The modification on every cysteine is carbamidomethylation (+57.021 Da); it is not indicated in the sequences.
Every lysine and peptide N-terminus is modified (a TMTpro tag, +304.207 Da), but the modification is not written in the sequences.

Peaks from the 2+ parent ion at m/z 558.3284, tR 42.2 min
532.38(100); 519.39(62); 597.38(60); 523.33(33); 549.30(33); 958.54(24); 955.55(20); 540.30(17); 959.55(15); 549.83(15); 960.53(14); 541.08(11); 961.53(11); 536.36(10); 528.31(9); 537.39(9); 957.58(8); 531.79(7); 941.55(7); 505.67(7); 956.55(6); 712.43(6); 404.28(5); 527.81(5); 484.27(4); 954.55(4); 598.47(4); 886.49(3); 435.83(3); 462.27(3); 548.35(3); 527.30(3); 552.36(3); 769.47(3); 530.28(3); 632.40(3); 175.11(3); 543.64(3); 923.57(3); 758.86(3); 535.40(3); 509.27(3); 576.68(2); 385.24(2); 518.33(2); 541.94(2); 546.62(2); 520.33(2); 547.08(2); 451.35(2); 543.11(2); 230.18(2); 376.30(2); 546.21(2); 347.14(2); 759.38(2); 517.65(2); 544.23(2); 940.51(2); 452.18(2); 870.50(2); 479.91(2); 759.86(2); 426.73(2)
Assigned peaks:
y1: 175.11
a1: 376.30
b1: 404.28
y4: 484.27
b2: 519.39
b2 13C: 520.33
prec-H2O^2: 549.30
y5: 597.38
y5 13C: 598.47
b3: 632.40
y6: 712.43
b4: 769.47
b5: 870.50
b6-H2O: 923.57
b6: 941.55
Putative IDs:
- VDIHTAR 0.98
Formula: C42[13C]7H83N13[15N]2O14
Organism: Streptomyces formicae
Precursor neutral mass: 1114.642 Da
Stretches of unproven order: none

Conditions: Biological source: Streptomyces formicae. Sample details: material: whole-cell biomass; medium: SFM agar; time: 5 days growth. Peptides were produced with trypsin as the protease. Acquired on Orbitrap Eclipse with CID. Fragment tolerance: 0.5 m/z.